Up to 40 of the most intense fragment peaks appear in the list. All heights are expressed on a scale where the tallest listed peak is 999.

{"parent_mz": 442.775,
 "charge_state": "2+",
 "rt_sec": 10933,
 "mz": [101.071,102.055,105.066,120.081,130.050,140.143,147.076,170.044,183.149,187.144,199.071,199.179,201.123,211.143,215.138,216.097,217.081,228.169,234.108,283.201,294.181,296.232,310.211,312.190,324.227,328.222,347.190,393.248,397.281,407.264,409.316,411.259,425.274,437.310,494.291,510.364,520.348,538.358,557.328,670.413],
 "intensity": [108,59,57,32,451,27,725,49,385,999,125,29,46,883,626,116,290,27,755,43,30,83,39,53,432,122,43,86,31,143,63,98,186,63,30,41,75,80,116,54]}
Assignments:
187.144: a2
211.143: internal IP
234.108: y2
147.076: y1
215.138: b2
130.050: y1-NH3
324.227: internal IIP
183.149: internal IP-CO
217.081: y2-NH3
425.274: b4
407.264: b4-H2O
328.222: b3
557.328: y5
216.097: y2-H2O
101.071: imm. Q
411.259: internal PLIS
538.358: b5
520.348: b5-H2O
437.310: internal IIPL
670.413: y6
201.123: internal IS
347.190: y3
510.364: a5
310.211: b3-H2O
397.281: a4
Putative peptide: TIIPLISQ
P(correct): 99%
Other contenders: -
Modifications: none | Monoisotopic mass: 883.5379 Da | Bond coverage: 6 of 7 | Observed mass: 883.535 Da | Order taken from the database: T1-I2

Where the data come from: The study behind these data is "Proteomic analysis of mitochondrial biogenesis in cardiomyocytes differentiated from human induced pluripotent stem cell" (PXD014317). Organisms in this study: Homo sapiens and Mus musculus. Sample conditions: material: heart; time: adult (90 days); extract: mitochondria-enriched protein extract. Proteins were digested with trypsin. The measurements were made on Q Exactive.